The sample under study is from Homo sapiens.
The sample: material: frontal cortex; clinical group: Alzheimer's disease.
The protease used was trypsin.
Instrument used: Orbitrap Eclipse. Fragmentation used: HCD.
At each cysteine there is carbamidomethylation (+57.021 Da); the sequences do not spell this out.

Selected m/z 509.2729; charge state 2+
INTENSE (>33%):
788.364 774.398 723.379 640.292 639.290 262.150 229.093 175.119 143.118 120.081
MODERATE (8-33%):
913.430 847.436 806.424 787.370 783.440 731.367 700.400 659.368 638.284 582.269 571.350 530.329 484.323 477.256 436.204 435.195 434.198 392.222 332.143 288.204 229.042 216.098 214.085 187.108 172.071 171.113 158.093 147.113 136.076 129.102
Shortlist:
  GIM[Oxidation]ESPIVR (confidence 99%)
Modified residues: oxidation on M3; Elemental formula: C43H76N12O14S; Matched intensity: 22%; Bonds covered: 5 of 8; Protein match: MAGUK p55 subfamily member 2 (MPP2, Q14168); Position in protein: 38-46
Identified fragments: 143.12: a2, 175.12: y1, 484.32: y4, 700.40: y6, 571.35: y5, 783.44: y7-CH4SO, 847.44: y7, 171.11: b2, 158.09: y1-NH3